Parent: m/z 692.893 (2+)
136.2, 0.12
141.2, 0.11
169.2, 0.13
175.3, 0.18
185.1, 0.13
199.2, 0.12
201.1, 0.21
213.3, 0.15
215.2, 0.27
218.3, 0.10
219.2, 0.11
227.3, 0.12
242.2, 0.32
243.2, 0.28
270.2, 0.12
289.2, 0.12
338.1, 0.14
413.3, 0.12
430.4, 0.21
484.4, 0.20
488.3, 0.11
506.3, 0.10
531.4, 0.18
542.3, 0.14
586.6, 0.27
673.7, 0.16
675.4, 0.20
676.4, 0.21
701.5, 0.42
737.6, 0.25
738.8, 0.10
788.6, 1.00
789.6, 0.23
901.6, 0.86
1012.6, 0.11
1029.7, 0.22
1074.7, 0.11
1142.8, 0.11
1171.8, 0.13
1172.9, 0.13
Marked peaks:
  175.3 y1
  215.2 a2
  243.2 b2
  413.3 y4-NH3
  430.4 y4
  484.4 b4
  531.4 y5
  701.5 y7
  788.6 y8
  789.6 y8 13C
  901.6 y9
  1012.6 y10-NH3
  1029.7 y10
  1142.8 y11
Best candidate: ELLQLSGITPSAR - 99%
Calculated mass: 1383.7722 Da
Intensity explained: 53%
Cleavages seen: 8 of 12
Protein match: Uncharacterized protein (DR_A0369, Q9RYE9)
Protein positions: 44-56
Organism: Deinococcus radiodurans
Precursor neutral mass: 1383.771 Da

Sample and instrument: Protein digestion was performed with trypsin. Fragmentation technique: HCD. Expect fragment mass errors of up to 0.5 m/z.